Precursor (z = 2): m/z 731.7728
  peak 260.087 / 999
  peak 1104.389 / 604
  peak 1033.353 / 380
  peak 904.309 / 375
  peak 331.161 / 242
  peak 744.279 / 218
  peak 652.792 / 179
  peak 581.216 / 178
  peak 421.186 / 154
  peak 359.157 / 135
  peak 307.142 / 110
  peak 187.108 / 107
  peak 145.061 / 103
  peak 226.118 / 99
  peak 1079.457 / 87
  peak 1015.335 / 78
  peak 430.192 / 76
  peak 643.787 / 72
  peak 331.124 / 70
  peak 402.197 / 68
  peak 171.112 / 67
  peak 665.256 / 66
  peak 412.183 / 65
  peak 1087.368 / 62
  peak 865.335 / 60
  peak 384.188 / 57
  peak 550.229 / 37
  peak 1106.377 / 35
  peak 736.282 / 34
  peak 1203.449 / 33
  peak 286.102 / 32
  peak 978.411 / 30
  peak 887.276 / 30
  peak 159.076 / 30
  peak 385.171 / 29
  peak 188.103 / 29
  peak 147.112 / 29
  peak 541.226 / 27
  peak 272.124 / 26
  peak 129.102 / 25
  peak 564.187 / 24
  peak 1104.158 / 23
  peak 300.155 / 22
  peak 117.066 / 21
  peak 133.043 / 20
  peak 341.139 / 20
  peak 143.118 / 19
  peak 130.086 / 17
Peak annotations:
y1 +K 147.112
y2 +C[Carbamidomethyl] 307.142
y3 +N 421.186
y4 +C[Carbamidomethyl] 581.216
y5 +Y 744.279
y6 +C[Carbamidomethyl] 904.309
y7 +E 1033.353
y8 +A 1104.389
y9 +V 1203.449
b2 +SG 145.061
b3 +D 260.087
b4 +V 359.157
b5 +A 430.192
y1-H2O 129.102
y1-NH3 130.086
y4-NH3 564.187
y6-NH3 887.276
y7-H2O 1015.335
y8-NH3 1087.368
b5-H2O 412.183
b6-H2O 541.226
a2 117.066
a4 331.161
a5 402.197
internal VA-CO 143.118
internal VA 171.112
internal GDV 272.124
internal VAE 300.155
immonium C(cam) 133.043
Plausible peptides:
1. SGDVAEC[Carbamidomethyl]YC[Carbamidomethyl]NC[Carbamidomethyl]K (very high)
PTMs: carbamidomethylation on C7, carbamidomethylation on C9 and carbamidomethylation on C11 | Molecular formula: C56H87N17O23S3 | Bond coverage: 10 of 11 | Precursor neutral mass: 1461.531 Da | Stretches of unproven order: S1-G2

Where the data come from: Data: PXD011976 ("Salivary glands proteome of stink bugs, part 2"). Taxon: Nezara viridula. Recorded for this sample: material: salivary glands; sex and stage: mature female; extract: soluble protein extract, trypsin digest. The proteins had been digested by trypsin. Which instrument? Q Exactive Plus.